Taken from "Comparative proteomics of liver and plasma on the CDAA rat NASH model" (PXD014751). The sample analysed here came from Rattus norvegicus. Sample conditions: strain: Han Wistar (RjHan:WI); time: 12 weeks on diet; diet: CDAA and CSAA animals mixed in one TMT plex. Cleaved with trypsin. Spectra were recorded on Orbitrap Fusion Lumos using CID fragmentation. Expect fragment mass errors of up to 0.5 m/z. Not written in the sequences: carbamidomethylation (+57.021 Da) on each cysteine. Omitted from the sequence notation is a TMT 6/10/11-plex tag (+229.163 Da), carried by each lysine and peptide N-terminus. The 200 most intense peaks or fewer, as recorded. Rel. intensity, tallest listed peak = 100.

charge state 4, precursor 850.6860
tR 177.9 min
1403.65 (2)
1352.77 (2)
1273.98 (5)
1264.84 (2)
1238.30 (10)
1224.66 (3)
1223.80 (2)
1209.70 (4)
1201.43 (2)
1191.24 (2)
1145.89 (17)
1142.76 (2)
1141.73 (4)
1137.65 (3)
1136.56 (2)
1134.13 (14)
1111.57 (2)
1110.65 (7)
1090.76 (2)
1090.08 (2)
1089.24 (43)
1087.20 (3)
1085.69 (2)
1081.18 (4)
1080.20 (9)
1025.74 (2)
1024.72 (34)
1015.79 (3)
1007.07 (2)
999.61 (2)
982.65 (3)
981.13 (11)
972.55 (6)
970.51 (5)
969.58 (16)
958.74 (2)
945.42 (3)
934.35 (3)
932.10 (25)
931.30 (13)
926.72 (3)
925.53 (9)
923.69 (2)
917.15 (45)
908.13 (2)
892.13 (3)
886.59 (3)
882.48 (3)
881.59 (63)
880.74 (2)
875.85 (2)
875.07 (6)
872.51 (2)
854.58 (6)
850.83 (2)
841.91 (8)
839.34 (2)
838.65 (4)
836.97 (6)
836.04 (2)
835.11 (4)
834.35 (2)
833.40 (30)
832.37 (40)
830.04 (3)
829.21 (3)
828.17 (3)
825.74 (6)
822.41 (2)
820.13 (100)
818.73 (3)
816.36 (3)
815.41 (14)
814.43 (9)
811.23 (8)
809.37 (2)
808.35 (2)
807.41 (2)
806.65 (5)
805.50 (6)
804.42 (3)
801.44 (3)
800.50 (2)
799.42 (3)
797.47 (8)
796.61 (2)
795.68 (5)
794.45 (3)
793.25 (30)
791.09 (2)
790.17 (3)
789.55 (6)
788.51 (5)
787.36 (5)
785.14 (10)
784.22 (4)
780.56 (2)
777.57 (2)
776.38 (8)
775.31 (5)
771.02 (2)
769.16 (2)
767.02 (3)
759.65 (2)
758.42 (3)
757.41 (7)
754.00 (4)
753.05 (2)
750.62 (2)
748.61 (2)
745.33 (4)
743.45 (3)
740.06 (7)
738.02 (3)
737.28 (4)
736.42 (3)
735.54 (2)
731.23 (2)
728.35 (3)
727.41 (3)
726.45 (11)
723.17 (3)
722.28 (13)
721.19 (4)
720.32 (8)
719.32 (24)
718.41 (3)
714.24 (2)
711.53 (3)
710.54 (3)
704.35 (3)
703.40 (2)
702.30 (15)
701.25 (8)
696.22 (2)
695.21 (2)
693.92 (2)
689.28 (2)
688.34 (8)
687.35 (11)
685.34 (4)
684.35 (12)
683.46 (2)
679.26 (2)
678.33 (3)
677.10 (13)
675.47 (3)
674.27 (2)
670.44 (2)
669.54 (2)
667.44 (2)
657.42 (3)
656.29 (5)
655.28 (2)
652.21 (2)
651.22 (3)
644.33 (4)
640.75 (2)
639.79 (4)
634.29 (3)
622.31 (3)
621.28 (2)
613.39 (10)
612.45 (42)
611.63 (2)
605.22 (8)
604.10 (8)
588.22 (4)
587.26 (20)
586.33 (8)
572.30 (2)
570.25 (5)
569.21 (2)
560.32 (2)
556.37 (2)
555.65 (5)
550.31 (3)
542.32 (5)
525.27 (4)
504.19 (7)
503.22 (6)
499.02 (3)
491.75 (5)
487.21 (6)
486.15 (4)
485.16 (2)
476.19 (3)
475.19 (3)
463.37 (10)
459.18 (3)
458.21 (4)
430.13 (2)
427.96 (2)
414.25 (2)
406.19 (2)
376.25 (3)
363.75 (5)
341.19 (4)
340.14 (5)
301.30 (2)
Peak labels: 587.26 (y5+), 644.33 (y6+), 757.41 (y7+), 969.58 (y9+), 881.59 (y17++), 917.15 (y18++), 981.13 (y19++), 1024.72 (y20++), 1089.24 (y21++), 1145.89 (y22++), 1238.30 (y24++), 542.32 (b3+), 726.45 (b5+), 925.53 (b7+), 463.37 (b7++), 982.65 (b8+), 1110.65 (b9+), 1223.80 (b10+), 612.45 (b10++), 1352.77 (b11+), 677.10 (b11++), 1080.20 (y21-H2O++), 588.22 (y5+ M+1), 727.41 (b5+ M+1), 758.42 (y7+ M+1), 926.72 (b7+ M+1), 970.51 (y9+ M+1), 1111.57 (b9+ M+1)
Ranking:
#1 ALQALQAGQLESQAAPDEAHGDPDLGAVELR, 0.99
Modifications: only the fixed ones
Calculated mass: 3398.7269 Da
Error: -3.5 ppm
Intensity explained: 31%
Source protein: Serine/threonine-protein kinase N1 (Pkn1, Q63433)
Observed mass: 3398.715 Da